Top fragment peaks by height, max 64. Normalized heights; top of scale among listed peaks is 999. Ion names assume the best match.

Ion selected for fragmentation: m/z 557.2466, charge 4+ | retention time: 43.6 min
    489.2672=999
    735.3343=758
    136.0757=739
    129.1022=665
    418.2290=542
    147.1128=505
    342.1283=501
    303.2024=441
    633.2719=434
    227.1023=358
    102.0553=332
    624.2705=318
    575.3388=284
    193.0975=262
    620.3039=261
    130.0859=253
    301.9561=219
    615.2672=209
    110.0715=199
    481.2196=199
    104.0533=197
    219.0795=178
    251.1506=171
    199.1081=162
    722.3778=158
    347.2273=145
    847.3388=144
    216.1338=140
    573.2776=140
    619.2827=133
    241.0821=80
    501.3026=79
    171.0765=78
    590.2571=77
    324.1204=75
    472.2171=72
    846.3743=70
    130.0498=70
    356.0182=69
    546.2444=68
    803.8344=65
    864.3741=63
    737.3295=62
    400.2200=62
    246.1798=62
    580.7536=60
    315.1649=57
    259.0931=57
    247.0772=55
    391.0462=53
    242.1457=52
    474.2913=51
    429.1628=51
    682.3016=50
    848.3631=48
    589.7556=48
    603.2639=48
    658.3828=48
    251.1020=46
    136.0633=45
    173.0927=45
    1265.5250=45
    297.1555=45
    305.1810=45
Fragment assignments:
147.1128  y1 +K
246.1798  y2 +V
303.2024  y3 +G
418.2290  y4 +N(+0.98)
489.2672  y5 +A
620.3039  y6 +M
735.3343  y7 +D
864.3741  y8 +E
481.2196  y9++ +P
573.2776  b5
546.2444  b9++
589.7556  b10++ +S
1265.5250  b11 +S
633.2719  b11++
803.8344  b14++ +PED
129.1022  y1-H2O
130.0859  y1-NH3
400.2200  y4-H2O
846.3743  y8-H2O
847.3388  y8-NH3
472.2171  y9-H2O++
580.7536  b10-H2O++
624.2705  b11-H2O++
193.0975  a2
199.1081  int(PE-CO)
227.1023  int(PE)
241.0821  int(EE-H2O)
251.1020  int(YS)
259.0931  int(EE)
324.1204  int(PED-H2O)
342.1283  int(PED)
429.1628  int(SPED)
102.0553  immonium E
104.0533  immonium M
110.0715  immonium H
136.0757  immonium Y
Proposed sequence: GYSHKPEEYSSPEDMAN(+0.98)GVK [high]
Formula: C95H140N24O36S
Precursor mass error: -0.4 ppm
Explained intensity: 77%
Bond coverage: 12 of 19
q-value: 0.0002
Observed mass: 2224.957 Da

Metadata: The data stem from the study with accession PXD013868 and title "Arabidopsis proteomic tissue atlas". Sample: Arabidopsis thaliana. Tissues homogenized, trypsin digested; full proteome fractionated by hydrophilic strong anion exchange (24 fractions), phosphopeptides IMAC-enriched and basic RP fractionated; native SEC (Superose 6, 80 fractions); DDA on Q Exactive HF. Enzyme: trypsin. Instrument = Q Exactive HF; fragmentation = HCD.